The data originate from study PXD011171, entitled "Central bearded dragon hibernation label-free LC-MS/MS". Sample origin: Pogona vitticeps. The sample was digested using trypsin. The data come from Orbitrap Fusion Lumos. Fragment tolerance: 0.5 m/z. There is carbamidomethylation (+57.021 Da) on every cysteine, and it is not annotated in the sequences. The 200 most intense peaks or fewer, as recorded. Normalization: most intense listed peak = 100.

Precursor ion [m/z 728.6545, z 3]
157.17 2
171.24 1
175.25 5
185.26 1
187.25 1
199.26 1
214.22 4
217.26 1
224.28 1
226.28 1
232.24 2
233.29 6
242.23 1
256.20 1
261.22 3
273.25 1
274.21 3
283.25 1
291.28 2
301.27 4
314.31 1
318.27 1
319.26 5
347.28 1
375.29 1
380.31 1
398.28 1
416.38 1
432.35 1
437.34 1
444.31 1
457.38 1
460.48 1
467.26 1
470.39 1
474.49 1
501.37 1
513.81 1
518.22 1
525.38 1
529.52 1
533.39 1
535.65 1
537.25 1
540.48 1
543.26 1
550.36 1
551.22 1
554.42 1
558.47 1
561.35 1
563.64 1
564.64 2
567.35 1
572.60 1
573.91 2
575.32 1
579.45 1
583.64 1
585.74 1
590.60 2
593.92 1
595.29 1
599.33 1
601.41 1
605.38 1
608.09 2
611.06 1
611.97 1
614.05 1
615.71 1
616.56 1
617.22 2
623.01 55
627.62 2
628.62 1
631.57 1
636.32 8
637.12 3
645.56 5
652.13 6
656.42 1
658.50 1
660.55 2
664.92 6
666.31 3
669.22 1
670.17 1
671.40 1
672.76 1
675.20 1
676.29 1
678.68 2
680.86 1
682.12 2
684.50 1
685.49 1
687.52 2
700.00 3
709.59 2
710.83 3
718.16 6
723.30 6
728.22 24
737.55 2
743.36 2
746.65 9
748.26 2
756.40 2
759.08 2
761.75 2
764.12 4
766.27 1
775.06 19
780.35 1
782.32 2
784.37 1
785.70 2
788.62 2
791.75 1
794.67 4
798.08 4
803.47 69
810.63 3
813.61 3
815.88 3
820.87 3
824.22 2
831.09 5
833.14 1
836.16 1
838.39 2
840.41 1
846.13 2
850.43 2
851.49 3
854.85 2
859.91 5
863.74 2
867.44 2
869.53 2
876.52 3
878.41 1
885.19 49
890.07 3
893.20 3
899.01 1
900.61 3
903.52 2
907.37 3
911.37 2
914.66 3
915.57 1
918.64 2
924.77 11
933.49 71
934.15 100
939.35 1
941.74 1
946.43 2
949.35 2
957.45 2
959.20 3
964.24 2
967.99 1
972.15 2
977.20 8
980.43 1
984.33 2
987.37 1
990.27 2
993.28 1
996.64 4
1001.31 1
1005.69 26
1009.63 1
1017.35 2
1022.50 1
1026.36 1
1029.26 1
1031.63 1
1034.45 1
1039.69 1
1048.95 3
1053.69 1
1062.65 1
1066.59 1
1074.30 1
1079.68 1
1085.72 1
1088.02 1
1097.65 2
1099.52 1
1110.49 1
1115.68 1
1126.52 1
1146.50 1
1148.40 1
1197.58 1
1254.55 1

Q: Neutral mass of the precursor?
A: A neutral mass of 2182.942 Da follows from (m/z − 1.00728) × 3.

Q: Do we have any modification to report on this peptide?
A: The answer is no.

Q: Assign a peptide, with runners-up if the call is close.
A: SSGSPYGGGYGSGGGSGGYGGRRF
Certainty: 99%

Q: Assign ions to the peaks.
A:
- 933.49: y20++
- 803.47: y18++
- 623.01: y20+++
- 885.19: y19++
- 1005.69: y22++
- 775.06: y17++
- 924.77: y20-H2O++
- 746.65: y16++
- 977.20: y21++
- 718.16: y15++
- 319.26: b4+
- 175.25: b2+
- 214.22: b3-H2O+
- 301.27: b4-H2O+
- 851.49: y8-H2O+
- 232.24: b3+
- 869.53: y8+
- 608.09: y13++

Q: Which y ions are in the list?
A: y8, y13, y15, y16, y17, y18, y19, y20, y21 and y22.

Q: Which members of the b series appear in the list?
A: b2, b3 and b4.

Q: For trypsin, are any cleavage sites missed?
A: Yes, 2; the enzyme did not cut after R22 and R23.

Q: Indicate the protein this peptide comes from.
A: Heterogeneous nuclear ribonucleoprotein A3 isoform X1 (HNRNPA3, A0ABM5EU15), residues 353 to 376.